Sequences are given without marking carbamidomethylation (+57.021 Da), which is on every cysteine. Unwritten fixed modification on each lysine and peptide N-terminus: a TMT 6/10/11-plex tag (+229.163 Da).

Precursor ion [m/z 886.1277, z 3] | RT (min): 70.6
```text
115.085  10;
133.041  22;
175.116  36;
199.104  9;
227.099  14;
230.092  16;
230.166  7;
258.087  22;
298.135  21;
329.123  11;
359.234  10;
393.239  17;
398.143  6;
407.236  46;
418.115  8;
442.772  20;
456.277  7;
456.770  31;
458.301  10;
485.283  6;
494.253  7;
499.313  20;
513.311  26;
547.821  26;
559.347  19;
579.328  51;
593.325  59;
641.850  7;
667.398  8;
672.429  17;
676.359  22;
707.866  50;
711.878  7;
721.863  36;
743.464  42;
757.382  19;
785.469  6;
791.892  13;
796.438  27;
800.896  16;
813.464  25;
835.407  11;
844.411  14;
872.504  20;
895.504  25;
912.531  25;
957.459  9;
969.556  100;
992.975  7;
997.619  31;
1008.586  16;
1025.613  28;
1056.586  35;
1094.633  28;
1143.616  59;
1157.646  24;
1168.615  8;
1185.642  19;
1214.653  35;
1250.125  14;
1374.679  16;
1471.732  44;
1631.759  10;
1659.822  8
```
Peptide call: GLRQEVICPCASSPEALTVAIR (prob. 99%)
Modified residues: only the fixed ones | Formula: C110[13C]4H195N32[15N]O35S2 | Calculated mass: 2655.4039 Da | Precursor error: -16.0 ppm | Share of listed intensity explained: 79% | Backbone bonds with an ion: 16 of 21 | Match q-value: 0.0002 | Order not fixed by the main ion series: G1-E5, A20-I21
Ion assignments:
y9	969.556
y11	1143.616
b8^2	593.325
b5^2	407.236
y14	1471.732
y7	743.464
b10^2	721.863
y1	175.116
y12	1214.653
y10	1056.586
b6^2	456.770
a7	997.619
b7	1025.613
b5-NH3	796.438
b7^2	513.311
b5	813.464
b6-NH3	895.504
b6	912.531
a8	1157.646
CP internal	258.087
imm. C(cam)	133.041
PEA internal	298.135
y8	872.504
y5	559.347
b8	1185.642
b11^2	757.382
y6	672.429
y13	1374.679
b7-NH3	1008.586
CP-CO internal	230.092
b12^2	800.896
PE internal	227.099
b13^2	844.411
b12-H2O^2	791.892
b13-H2O^2	835.407
PCA internal	329.123
y3	359.234
y15	1631.759
y4	458.301
b15^2	957.459
PE-CO internal	199.104
b8-NH3	1168.615
b4-NH3	667.398
CPC internal	418.115
intact tag	230.166
b16^2	992.975
b9^2	641.850
y9^2	485.283
a5	785.469

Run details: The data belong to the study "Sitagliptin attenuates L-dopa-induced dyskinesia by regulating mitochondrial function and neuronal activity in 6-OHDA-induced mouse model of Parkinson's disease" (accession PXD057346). The sample was prepared from Mus musculus. Recorded for this sample: run type: fraction series; material: striatum; mixed conditions: vehicle + L-dopa and sitagliptin + L-dopa; fraction: fraction 03. Proteins were proteolysed with trypsin. Acquisition: HCD on Orbitrap Exploris 240.